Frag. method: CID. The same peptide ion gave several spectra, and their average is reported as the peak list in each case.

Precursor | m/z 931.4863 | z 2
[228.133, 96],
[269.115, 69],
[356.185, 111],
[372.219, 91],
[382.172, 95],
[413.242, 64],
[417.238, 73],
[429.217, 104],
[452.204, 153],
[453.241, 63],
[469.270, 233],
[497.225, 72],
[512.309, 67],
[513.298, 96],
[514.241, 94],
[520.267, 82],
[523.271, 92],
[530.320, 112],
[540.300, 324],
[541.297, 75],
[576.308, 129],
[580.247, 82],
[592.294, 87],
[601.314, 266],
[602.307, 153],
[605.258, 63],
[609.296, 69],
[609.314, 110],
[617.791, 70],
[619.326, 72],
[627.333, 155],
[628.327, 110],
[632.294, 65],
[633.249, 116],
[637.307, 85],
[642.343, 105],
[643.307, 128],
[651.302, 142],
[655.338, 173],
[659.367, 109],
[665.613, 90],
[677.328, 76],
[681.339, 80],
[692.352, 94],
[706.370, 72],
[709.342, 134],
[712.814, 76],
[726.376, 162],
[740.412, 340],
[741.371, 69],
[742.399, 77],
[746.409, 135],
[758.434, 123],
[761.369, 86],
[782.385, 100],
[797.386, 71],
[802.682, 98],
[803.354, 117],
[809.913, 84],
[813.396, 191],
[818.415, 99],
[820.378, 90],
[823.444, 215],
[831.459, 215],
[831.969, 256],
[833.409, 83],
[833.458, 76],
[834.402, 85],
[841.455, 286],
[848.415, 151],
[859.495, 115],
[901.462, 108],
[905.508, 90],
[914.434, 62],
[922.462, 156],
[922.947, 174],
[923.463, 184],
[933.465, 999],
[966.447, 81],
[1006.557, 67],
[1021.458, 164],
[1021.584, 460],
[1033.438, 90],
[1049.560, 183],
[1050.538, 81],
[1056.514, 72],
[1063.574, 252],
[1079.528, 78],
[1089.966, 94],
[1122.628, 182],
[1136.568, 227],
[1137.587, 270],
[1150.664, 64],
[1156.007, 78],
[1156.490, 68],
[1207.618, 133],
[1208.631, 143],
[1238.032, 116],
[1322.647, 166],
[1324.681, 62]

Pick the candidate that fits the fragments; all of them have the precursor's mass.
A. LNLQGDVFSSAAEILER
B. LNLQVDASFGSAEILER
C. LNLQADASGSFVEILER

Answer: C

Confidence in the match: 99%
Fragment matches: 417.24: y3; 530.32: y4; 659.37: y5; 758.43: y6; 905.51: y7; 1049.56: y9; 1136.57: y10; 1207.62: y11; 1322.65: y12; 761.37: y14 2+; 228.13: b2; 469.27: b4; 540.30: b5; 655.34: b6; 726.38: b7; 813.40: b8; 512.31: y4-H2O; 513.30: y4-NH3; 642.34: y5-NH3; 740.41: y6-H2O; 523.27: b5-NH3; 637.31: b6-H2O; 709.34: b7-NH3; 627.33: a6; 922.46: precursor-H2O 2+; 922.95: precursor-NH3 2+; 356.19: internal NLQ; 541.30: b5 M+1; 628.33: a6 M+1; 923.46: precursor-NH3 2+ M+1; 1137.59: y10 M+1; 1208.63: y11 M+1